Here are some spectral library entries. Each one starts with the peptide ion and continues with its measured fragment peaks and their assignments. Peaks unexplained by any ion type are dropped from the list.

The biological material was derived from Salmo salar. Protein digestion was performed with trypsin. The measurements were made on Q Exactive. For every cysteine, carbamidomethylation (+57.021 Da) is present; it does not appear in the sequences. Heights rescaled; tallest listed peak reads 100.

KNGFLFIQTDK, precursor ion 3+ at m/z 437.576
> peak_mz: 474.22 rel: 100 ann: y4-NH3
> peak_mz: 604.33 rel: 68 ann: y5
> peak_mz: 363.19 rel: 64 ann: y3
> peak_mz: 473.23 rel: 59 ann: y4-H2O
> peak_mz: 560.32 rel: 56 ann: b5
> peak_mz: 491.24 rel: 56 ann: y4
> peak_mz: 319.14 rel: 47 ann: NGF internal
> peak_mz: 430.21 rel: 42 ann: b4-NH3
> peak_mz: 707.39 rel: 37 ann: b6
> peak_mz: 262.14 rel: 36 ann: y2
> peak_mz: 226.12 rel: 35 ann: b2-NH3
> peak_mz: 751.40 rel: 34 ann: y6
> peak_mz: 447.23 rel: 30 ann: b4
> peak_mz: 243.15 rel: 29 ann: b2
> peak_mz: 543.30 rel: 24 ann: b5-NH3
> peak_mz: 532.32 rel: 21 ann: a5
> peak_mz: 327.13 rel: 19 ann: QTD-H2O internal
> peak_mz: 242.15 rel: 17 ann: IQ internal
> peak_mz: 429.22 rel: 17 ann: b4-H2O
> peak_mz: 679.39 rel: 17 ann: a6
> peak_mz: 690.36 rel: 17 ann: b6-NH3
> peak_mz: 345.14 rel: 12 ann: QTD internal
> peak_mz: 282.15 rel: 7 ann: b3-H2O
> peak_mz: 586.32 rel: 7 ann: y5-H2O
Certainty: 99%